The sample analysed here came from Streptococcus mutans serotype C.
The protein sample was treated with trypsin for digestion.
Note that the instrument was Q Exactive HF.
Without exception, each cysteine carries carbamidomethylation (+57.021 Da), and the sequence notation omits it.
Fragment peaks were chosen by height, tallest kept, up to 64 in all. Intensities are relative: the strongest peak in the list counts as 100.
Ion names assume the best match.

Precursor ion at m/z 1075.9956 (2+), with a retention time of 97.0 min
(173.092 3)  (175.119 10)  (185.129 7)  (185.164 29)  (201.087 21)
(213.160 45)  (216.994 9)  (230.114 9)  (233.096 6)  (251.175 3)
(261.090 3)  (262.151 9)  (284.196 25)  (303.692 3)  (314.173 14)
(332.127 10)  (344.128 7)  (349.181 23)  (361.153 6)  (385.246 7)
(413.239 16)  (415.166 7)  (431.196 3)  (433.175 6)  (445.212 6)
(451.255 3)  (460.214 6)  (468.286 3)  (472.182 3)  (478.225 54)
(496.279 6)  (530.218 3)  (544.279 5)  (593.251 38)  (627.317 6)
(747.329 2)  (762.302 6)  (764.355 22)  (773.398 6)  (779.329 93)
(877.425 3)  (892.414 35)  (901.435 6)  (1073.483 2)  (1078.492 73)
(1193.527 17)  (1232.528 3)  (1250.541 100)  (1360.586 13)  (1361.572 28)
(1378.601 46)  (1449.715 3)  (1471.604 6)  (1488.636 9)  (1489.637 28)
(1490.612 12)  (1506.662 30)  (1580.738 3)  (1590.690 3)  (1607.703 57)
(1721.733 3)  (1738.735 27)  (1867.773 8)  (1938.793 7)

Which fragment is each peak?
* 175.119 = y1
* 262.151 = y2
* 349.181 = y3
* 478.225 = y4
* 593.251 = y5
* 779.329 = y6
* 892.414 = y7
* 1078.492 = y8
* 1193.527 = y9
* 1250.541 = y10
* 1378.601 = y11
* 1506.662 = y12
* 1607.703 = y13
* 1738.735 = y14
* 1867.773 = y15
* 213.160 = b2
* 284.196 = b3
* 413.239 = b4
* 544.279 = b5
* 901.435 = b8
* 1073.483 = b10
* 460.214 = y4-H2O
* 762.302 = y6-NH3
* 1232.528 = y10-H2O
* 1360.586 = y11-H2O
* 1361.572 = y11-NH3
* 1488.636 = y12-H2O
* 1489.637 = y12-NH3
* 1590.690 = y13-NH3
* 1721.733 = y14-NH3
* 627.317 = b6-H2O
* 185.164 = a2
* 385.246 = a4
* 173.092 = AE-CO internal
* 185.129 = LA internal
* 201.087 = AE internal
* 230.114 = TQ internal
* 233.096 = MT internal
* 261.090 = EM internal
* 314.173 = LAE internal
* 332.127 = AEM internal
* 361.153 = MTQ internal
* 433.175 = AEMT internal
* 445.212 = LAEM internal

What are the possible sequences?
VLAEMTQQGDWIWDESSR
Chance of being right: 0.99

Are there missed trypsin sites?
Zero missed sites.

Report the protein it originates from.
Levansucrase (ftf, P11701), residues 626 to 643.